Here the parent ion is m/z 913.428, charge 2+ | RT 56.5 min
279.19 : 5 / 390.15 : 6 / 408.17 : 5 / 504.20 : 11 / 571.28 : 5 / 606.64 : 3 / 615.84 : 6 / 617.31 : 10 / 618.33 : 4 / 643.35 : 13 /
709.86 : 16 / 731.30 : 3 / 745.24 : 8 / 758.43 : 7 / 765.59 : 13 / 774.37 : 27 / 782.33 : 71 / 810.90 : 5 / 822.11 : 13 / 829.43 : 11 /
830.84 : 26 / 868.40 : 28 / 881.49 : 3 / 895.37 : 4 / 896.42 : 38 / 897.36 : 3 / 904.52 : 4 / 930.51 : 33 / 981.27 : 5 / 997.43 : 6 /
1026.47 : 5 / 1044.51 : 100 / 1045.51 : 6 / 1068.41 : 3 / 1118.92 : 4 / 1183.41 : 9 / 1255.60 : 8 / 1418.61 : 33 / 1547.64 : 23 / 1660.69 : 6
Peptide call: (+229.16)-AQDVDATNPNYEIM(+15.99) (confidence 0.99)
Mods: a TMT 6/10/11-plex tag on the N-terminus and oxidation on M14
Calculated mass: 1824.8403 Da
Share of listed intensity explained: 68%
Source protein: Kinesin-like protein KIF2A (KIF2A, O00139)
Protein positions: 185-198
Species: Homo sapiens
Neutral mass: 1824.841 Da
Order not shown by the fragments: A1-V4, P9-N10
Assigned peaks:
279.19 → y2
390.15 → y3-18
408.17 → y3
571.28 → y4
643.35 → b4
758.43 → b5
782.33 → y6
829.43 → b6
896.42 → y7
897.36 → y7 M+1
904.52 → prec-18^2
930.51 → b7
997.43 → y8
1026.47 → b8-18
1044.51 → b8
1045.51 → b8 M+1
1068.41 → y9
1183.41 → y10
1255.60 → b10
1418.61 → b11
1547.64 → b12
1660.69 → b13

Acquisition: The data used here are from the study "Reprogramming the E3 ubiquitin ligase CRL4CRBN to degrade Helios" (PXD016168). Sample from Homo sapiens. Sample details: run type: fraction series; strain: Jurkat; material: cells; health: T-cell acute lymphoblastic leukemia cell line; time: 4 hours; tmt channels: vehicle (DMSO) x3, ALV1 1 µM, ALV2 1 µM; fraction: 4. The proteins underwent trypsin digestion. Note that the data were acquired on Orbitrap Fusion Lumos with CID fragmentation. Fragment masses are of low resolution, good to about 0.5 m/z.